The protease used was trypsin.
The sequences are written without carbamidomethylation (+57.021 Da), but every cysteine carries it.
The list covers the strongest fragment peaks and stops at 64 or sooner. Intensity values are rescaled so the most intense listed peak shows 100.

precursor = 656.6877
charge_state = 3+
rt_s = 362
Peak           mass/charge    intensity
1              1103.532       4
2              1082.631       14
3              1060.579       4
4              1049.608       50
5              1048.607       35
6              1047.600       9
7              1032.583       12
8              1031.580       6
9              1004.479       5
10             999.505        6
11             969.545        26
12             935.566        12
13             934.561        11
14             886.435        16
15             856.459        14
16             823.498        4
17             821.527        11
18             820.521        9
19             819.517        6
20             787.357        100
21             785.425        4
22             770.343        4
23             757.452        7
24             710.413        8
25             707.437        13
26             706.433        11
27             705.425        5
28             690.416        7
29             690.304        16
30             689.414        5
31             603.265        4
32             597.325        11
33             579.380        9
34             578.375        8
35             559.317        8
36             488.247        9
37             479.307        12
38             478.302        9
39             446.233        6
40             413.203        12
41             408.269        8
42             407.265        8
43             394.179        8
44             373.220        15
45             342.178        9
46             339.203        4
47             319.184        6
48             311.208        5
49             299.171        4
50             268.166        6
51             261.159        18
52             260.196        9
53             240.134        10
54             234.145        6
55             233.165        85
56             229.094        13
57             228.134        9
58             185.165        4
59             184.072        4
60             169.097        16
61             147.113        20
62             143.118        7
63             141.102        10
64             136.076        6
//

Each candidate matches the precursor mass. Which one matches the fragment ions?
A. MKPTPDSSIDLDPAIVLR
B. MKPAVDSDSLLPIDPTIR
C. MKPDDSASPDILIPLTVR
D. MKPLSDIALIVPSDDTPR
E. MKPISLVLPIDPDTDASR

Which one? D, MKPLSDIALIVPSDDTPR.

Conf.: near certain, 99%
Peaks accounted for:
mz,ion
373.220,y3
394.179,y7++
413.203,internal PLSD
488.247,y4
597.325,internal PLSDIA
603.265,y5
690.304,y6
770.343,y7-NH3
785.425,b7
787.357,y7
856.459,b8
886.435,y8
969.545,b9
999.505,y9
1082.631,b10